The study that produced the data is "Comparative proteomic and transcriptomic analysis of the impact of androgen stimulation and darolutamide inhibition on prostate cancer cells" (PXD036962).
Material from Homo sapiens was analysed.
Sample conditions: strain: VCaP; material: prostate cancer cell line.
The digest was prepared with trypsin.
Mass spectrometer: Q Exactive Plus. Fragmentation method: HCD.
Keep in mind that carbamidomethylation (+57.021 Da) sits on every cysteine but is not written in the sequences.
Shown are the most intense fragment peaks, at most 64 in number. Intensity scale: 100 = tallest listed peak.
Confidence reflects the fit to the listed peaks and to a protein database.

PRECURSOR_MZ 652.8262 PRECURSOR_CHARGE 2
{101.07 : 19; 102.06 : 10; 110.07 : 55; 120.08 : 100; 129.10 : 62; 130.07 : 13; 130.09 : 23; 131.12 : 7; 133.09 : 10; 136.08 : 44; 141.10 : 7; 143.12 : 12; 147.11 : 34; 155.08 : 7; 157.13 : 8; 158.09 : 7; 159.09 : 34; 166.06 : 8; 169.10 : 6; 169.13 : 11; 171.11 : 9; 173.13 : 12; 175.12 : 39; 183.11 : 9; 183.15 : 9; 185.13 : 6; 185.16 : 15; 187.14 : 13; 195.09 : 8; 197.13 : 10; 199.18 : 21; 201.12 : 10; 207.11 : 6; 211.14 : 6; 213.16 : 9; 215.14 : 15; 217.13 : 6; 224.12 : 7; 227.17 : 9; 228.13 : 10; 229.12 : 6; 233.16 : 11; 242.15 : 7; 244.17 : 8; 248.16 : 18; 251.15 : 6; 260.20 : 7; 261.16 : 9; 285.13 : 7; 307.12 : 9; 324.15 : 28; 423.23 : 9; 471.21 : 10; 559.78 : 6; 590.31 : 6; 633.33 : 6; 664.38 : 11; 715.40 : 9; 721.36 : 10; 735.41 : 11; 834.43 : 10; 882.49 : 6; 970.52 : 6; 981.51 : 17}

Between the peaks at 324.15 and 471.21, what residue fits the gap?
Here the gap is 147.06, a match for phenylalanine (F) with its residue mass of 147.07.

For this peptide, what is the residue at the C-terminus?
Lysine (K).

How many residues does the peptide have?
The peptide is 10 residues long.

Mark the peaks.
immonium F = 120.08; y1-H2O = 129.10; immonium H = 110.07; immonium W = 159.09; y1 = 147.11; b2 = 324.15; y1-NH3 = 130.09; y2 = 248.16; y8 = 981.51; b3 = 471.21; y7 = 834.43; y6 = 721.36; y5 = 590.31; y9++ = 559.78

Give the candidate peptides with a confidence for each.
1. WHFIMLNDTK (confidence 0.99)